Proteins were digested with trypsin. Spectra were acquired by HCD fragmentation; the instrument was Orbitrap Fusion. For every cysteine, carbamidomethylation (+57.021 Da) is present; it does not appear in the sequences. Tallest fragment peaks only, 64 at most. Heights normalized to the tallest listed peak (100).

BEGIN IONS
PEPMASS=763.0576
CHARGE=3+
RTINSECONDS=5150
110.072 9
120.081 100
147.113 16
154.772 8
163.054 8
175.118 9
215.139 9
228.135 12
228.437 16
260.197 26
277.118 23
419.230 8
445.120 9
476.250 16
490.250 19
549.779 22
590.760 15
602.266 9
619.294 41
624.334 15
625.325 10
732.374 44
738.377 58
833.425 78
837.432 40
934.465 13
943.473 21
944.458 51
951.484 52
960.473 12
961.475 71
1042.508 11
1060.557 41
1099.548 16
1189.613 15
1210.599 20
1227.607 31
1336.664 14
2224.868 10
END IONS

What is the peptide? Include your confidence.
VPANLENVNFEVQTIEDDLK [fairly confident]

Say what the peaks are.
120.081: imm F
833.425: y7
961.475: y8
738.377: b7
951.484: b9
944.458: y8-NH3
732.374: y6
1060.557: y9
619.294: y5
1227.607: b11
260.197: y2
277.118: internal-FE
943.473: y8-H2O
490.250: y4
147.113: y1
624.334: b6
1336.664: y11
934.465: b9-NH3
228.135: internal-NL
215.139: internal-TI
602.266: y5-NH3

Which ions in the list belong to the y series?
y1, y2, y4, y5, y6, y7, y8, y9 and y11.

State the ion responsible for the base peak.
Assignment for m/z 120.081: imm F, i.e. the immonium ion of phenylalanine.

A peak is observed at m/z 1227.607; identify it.
The ion b11 gives the peak at m/z 1227.607; it corresponds to the first 11 residues (VPANLENVNFE), charge 1+.